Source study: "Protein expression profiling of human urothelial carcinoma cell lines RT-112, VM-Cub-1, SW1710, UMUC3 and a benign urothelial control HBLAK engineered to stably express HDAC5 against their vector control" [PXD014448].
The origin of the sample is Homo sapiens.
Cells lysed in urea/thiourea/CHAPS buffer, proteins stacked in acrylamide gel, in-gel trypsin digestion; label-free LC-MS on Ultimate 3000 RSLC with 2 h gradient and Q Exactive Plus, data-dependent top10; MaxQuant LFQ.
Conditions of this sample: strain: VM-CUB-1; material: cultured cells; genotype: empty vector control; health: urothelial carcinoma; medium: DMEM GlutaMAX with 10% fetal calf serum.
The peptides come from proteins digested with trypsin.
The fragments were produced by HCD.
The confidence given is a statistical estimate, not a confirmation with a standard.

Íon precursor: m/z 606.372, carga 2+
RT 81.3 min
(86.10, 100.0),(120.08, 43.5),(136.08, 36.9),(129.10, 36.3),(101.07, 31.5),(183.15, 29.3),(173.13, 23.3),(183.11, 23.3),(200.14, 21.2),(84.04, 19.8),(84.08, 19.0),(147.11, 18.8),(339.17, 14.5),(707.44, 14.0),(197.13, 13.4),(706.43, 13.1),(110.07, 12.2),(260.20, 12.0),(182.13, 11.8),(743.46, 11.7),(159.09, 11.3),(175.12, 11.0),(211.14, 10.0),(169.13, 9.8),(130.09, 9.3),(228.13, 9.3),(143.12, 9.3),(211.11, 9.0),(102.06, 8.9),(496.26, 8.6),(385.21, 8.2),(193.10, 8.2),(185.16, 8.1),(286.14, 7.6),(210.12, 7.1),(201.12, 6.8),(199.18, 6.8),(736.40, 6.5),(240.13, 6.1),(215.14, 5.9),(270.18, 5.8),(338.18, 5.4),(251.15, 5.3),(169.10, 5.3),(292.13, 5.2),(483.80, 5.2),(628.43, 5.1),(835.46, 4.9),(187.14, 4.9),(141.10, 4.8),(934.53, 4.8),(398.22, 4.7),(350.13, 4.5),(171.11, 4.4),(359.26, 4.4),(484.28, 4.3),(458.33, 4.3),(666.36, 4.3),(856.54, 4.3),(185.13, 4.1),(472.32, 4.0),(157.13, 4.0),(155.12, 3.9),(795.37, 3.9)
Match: QVQIDGLVVLK (confidence 99%)
Modified residues: none
Formula: C55H98N14O16
Cleavages seen: 8 of 10
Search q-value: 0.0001
Taxon: Homo sapiens
Interpreted peaks: 147.11: y1 +K | 260.20: y2 +L | 359.26: y3 +V | 458.33: y4 +V | 628.43: y6 +GL | 743.46: y7 +D | 856.54: y8 +I | 228.13: b2 +QV | 129.10: y1-H2O | 130.09: y1-NH3 | 483.80: y9-H2O^2 | 210.12: b2-H2O | 211.11: b2-NH3 | 338.18: b3-H2O | 339.17: b3-NH3 | 736.40: b7-H2O | 835.46: b8-H2O | 934.53: b9-H2O | 101.07: a1 | 200.14: a2 | 270.18: int. GLV | 286.14: int. IDG | 385.21: int. DGLV | 84.04: imm(Q-NH3) | 84.08: imm(K-NH3) | 86.10: imm(L/I)